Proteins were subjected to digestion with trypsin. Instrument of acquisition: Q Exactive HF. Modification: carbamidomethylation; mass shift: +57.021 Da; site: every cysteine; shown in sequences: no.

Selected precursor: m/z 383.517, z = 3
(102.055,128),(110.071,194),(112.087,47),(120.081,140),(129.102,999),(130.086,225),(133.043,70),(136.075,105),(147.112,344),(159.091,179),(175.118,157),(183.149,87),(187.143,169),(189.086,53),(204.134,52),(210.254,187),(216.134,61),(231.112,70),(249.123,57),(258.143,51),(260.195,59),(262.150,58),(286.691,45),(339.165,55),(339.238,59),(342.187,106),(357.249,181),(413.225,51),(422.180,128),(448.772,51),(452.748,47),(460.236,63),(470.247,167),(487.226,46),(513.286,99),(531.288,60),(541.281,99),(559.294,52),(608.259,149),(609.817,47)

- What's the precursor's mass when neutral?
  The m/z less the proton mass (1.00728), all multiplied by 3, is 1147.529 Da.

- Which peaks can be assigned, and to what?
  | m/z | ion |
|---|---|
| 159.091 | W immonium |
| 470.247 | b5 |
| 175.118 | y1 |
| 608.259 | y4 |
| 422.180 | y3 |
| 342.187 | b3 |
| 513.286 | a6 |
| 541.281 | b6 |
| 133.043 | C(cam) immonium |
| 262.150 | y2 |
| 413.225 | b4 |
| 112.087 | R-NH3 immonium |

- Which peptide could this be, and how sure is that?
  1) RGQAGAWCSR - 99%

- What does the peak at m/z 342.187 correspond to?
  Peak at m/z 342.187, assigned b3: the first 3 residues (RGQ), charge 1+.

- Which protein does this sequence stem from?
  Uncharacterized protein LOC116297801 (LOC116297801, A0A6P8I9V9, Actinia tenebrosa), residues 533 to 542.